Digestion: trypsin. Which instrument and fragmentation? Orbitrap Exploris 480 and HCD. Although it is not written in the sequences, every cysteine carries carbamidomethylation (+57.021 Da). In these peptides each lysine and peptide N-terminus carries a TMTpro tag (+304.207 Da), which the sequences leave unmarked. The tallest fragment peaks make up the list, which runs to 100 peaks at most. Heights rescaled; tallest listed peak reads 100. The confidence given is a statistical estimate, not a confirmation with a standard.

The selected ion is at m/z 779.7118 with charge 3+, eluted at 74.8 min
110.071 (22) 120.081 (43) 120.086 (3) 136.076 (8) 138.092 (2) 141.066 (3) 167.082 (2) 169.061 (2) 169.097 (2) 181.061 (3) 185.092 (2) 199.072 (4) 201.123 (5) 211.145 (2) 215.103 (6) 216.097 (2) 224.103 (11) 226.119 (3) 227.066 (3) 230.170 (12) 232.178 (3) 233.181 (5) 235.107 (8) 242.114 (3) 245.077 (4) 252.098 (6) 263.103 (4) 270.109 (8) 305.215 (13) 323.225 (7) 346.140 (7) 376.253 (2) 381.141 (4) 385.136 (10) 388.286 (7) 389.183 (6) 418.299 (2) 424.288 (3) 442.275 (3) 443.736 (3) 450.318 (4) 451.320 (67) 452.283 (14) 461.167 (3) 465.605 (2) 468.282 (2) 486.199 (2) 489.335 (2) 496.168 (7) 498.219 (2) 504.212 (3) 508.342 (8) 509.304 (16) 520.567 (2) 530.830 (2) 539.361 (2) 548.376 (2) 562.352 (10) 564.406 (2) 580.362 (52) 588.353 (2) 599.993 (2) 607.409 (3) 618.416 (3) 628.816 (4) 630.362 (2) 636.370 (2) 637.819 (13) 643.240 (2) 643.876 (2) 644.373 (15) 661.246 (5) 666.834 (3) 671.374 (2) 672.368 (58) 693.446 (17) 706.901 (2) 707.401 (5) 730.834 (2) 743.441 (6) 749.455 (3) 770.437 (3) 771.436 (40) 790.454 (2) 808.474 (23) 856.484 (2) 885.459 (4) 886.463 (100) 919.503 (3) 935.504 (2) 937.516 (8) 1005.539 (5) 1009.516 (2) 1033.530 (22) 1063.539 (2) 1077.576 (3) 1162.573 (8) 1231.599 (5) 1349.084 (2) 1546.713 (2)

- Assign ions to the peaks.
  451.320 → y1 +K
580.362 → y2 +E
693.446 → y3 +L
808.474 → y4 +D
937.516 → y5 +E
452.283 → b1 +F
509.304 → b2 +G
672.368 → b3 +Y
771.436 → b4 +V
886.463 → b5 +D
1033.530 → b6 +F
1162.573 → b7 +E
562.352 → y2-H2O
919.503 → y5-H2O
1077.576 → y7-H3PO4
1231.599 → b8-H3PO4
1546.713 → b11-H3PO4
424.288 → a1
644.373 → a3
743.441 → a4
1005.539 → a6
215.103 → internal-VD
227.066 → internal-ED-H2O
235.107 → internal-DF-CO
245.077 → internal-ED
263.103 → internal-DF
120.081 → Imm-F
136.076 → Imm-Y
305.215 → cleaved tag

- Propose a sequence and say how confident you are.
  FGYVDFES(+79.97)AEDLEK
Assignment confidence: 0.99

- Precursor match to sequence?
  Error +1.1 ppm vs. calculated m/z 779.7110.

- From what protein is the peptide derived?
  Nucleolin (NCL, P19338), residues 349 to 362.

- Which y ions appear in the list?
  y1, y2, y3, y4 and y5.